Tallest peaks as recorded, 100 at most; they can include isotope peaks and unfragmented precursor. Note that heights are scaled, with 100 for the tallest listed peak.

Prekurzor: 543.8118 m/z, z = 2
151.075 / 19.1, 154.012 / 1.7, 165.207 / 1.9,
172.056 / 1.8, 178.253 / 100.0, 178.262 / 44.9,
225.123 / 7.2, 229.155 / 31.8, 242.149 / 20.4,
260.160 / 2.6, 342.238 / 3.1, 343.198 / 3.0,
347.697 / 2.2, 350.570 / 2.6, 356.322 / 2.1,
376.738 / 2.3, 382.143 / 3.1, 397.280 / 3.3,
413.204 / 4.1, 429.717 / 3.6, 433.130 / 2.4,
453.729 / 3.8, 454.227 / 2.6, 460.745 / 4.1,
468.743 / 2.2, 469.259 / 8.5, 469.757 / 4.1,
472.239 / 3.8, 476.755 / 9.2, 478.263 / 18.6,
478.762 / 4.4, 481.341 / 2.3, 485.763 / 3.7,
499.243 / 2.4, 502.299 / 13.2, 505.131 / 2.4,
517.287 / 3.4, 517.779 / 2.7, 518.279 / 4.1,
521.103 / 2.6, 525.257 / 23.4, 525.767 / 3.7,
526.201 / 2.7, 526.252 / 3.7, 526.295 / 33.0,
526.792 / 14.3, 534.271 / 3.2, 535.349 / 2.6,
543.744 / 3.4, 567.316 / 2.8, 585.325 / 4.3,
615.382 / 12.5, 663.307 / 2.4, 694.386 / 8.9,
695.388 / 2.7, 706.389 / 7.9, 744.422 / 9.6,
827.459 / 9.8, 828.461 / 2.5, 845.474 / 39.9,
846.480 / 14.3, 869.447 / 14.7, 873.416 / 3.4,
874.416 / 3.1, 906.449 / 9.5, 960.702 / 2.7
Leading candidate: LQTEIKNQL, 99%
Modified residues: none | Calculated mass: 1085.6081 Da | Explained intensity: 30% | Bond coverage: 6 of 8 | Species: Homo sapiens
Ions assigned: b_2-17 (225.12); b_2 (242.15); y_2 (260.16); b_3 (343.20); b_8-18(2+) (469.26); b_8-18(2+) iso1 (469.76); b_4 (472.24); b_8(2+) (478.26); b_8(2+) iso1 (478.76); y_4 (502.30); b_5-18 (567.32); b_5 (585.33); y_5 (615.38); y_6 (744.42); b_7 (827.46); b_7 iso1 (828.46); y_7 (845.47); y_7 iso1 (846.48)

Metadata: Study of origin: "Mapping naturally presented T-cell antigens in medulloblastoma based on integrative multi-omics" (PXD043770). The sample was taken from Homo sapiens. Conditions of this sample: material: brain tumor tissue; clinical group: medulloblastoma; extract: HLA class I immunoprecipitation (W6/32). The peptides went into the measurement without being digested by a protease. Setup: Orbitrap Fusion Lumos, CID.